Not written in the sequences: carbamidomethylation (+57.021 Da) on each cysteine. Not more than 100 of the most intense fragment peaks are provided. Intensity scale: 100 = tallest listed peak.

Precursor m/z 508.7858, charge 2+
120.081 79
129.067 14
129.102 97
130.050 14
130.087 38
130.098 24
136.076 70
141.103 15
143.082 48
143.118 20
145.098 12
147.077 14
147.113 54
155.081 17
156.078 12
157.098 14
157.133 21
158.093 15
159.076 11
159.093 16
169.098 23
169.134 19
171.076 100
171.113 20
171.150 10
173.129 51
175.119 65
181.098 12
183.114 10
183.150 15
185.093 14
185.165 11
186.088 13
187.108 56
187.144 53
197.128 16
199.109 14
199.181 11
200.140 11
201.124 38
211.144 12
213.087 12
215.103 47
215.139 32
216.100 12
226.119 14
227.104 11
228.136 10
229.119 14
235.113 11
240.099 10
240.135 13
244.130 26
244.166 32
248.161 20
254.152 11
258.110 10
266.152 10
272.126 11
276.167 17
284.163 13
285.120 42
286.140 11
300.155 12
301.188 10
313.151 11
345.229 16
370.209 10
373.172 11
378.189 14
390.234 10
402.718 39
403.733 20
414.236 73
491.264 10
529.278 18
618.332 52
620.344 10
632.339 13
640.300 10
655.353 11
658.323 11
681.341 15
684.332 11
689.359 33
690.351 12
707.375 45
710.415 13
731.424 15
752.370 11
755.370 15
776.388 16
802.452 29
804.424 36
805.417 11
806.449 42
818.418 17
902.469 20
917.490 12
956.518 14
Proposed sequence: VDALDIAATK (confidence 0.80)
Matched peaks: 129.102 is y1-H2O, 130.087 is y1-NH3, 147.113 is y1, 187.108 is a2, 215.103 is b2, 248.161 is y2, 286.140 is b3, 301.188 is y3-H2O, 390.234 is y4, 731.424 is y7, 917.490 is y9

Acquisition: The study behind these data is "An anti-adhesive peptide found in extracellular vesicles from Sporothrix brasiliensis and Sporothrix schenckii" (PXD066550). Origin (species): Sporothrix sp. Digestion was done with trypsin. Fragment spectra were generated by HCD and measured on Orbitrap Exploris 480.